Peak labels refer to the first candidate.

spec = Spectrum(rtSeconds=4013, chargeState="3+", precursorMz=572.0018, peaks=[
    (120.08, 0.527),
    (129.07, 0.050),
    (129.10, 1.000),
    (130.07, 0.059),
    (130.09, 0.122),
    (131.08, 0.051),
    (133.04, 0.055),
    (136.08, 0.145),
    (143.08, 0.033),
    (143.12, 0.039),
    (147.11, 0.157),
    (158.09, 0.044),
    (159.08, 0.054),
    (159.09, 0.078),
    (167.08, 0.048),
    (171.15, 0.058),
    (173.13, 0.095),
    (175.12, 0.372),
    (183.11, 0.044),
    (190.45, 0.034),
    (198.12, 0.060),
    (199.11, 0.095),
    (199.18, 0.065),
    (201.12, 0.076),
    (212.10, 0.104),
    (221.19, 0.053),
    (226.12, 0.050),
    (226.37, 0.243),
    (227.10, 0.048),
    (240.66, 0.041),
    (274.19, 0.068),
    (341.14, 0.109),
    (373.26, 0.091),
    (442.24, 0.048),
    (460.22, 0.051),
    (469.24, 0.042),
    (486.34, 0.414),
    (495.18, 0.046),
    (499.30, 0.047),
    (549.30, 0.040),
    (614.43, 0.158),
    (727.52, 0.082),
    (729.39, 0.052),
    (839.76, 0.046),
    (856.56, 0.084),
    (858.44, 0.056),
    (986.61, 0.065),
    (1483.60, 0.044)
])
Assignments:
y1	175.12
y2	274.19
y3	373.26
y4	486.34
y5	614.43
y6	727.52
y7	856.56
b4	469.24
b6	729.39
b7	858.44
y1-NH3	158.09
b4-H2O²⁺	226.12
int PQD	341.14
immonium F	120.08
Best hit: KPQDFLEELKLVVR (99%)
Precursor error: +0.6 ppm
Intensity explained: 39%
Bond coverage: 9 of 13
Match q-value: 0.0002
From protein: Thrombospondin-4 (THBS4, P35443)
Protein positions: 178-191
Precursor neutral mass: 1712.984 Da
Residues the ladder does not order: K1-D4, F5-L6

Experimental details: The sample was sourced from Homo sapiens. The sample: material: Achilles tendon biopsy; clinical group: acute Achilles tendon rupture; method: C18 nanoLC, Q Exactive HF, data-dependent HCD. The proteins underwent trypsin digestion. Fragment ions were generated by HCD.